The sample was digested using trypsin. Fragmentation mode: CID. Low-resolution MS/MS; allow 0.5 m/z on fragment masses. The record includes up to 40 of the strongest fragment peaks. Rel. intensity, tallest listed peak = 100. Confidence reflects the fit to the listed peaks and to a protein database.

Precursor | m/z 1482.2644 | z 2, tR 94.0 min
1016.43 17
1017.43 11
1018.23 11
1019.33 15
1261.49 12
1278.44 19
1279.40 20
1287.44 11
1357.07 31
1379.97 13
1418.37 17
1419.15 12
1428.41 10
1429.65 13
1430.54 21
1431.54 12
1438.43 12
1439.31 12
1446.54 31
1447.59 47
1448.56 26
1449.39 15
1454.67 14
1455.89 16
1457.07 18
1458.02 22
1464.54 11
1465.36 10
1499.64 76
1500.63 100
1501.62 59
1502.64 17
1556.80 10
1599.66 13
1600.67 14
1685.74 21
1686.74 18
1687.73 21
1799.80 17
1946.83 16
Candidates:
  (cam)-GLYGINEDVFLSVPC(cam)ILGQNGISDVVK (confidence 35%)
Observed mass: 2962.514 Da
Fragment assignments: y10 at 1016.43 | y10 M+1 at 1017.43 | b9 at 1018.23 | b11-NH3 at 1261.49 | b11 at 1278.44 | b13-H2O at 1446.54 | b13-NH3 at 1447.59 | b13-NH3 M+1 at 1448.56 | b13 at 1464.54 | b13 M+1 at 1465.36 | y14 at 1499.64 | y16 at 1685.74 | y16 M+1 at 1686.74